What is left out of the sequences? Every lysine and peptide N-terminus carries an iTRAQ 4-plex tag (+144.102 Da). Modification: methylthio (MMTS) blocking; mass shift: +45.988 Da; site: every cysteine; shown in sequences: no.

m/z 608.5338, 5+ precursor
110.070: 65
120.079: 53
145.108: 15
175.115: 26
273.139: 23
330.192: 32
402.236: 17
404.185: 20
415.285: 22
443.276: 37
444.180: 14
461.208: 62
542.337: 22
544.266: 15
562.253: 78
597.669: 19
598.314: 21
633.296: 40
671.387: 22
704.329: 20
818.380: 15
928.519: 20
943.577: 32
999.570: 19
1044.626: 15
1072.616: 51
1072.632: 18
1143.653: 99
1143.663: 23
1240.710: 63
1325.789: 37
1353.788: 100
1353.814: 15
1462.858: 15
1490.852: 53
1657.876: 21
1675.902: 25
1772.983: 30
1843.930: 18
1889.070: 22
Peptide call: AGGIVEKEAPIHVSNVAIFNAATGGGDR
Chance of being right: 99%
Chemical formula: C127[13C]6H216N38[15N]2O41
Share of listed intensity explained: 66%
Protein: Large ribosomal subunit protein uL24 (rplX, B5ELZ0)
Residues: 54-81
Taxon: Acidithiobacillus ferrooxidans
Observed mass: 3037.633 Da
Order taken from the database: A1-G3, V13-N15, V16-F19, G25-R28
Peak identities: 1353.788 = b11, 562.253 = y6, 110.070 = imm. H, 1240.710 = b10, 461.208 = y5, 120.079 = imm. F, 1490.852 = b12, 633.296 = y7, 443.276 = b4, 943.577 = b7, 330.192 = b3, 1772.983 = b15-H2O, 1143.663 = b9, 671.387 = b6, 542.337 = b5, 404.185 = y4, 704.329 = y8, 597.669 = b15^3+, 1072.632 = b8, 1044.626 = a8, 145.108 = tag ion, 818.380 = y9, 1462.858 = a12, 444.180 = y5-NH3

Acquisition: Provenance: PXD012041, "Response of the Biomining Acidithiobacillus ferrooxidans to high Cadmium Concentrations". Taxon: Acidithiobacillus ferrooxidans ATCC 53993. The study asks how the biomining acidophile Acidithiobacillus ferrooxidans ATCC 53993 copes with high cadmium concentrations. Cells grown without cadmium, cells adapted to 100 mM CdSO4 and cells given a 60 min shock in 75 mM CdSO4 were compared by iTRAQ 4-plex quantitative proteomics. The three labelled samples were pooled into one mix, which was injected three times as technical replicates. Sample conditions: strain: ATCC 53993; material: cells; itraq mix: control (114), adapted to 100 mM CdSO4 (115), 60 min shock in 75 mM CdSO4 (116). The digestion used trypsin. Spectra from TripleTOF 5600.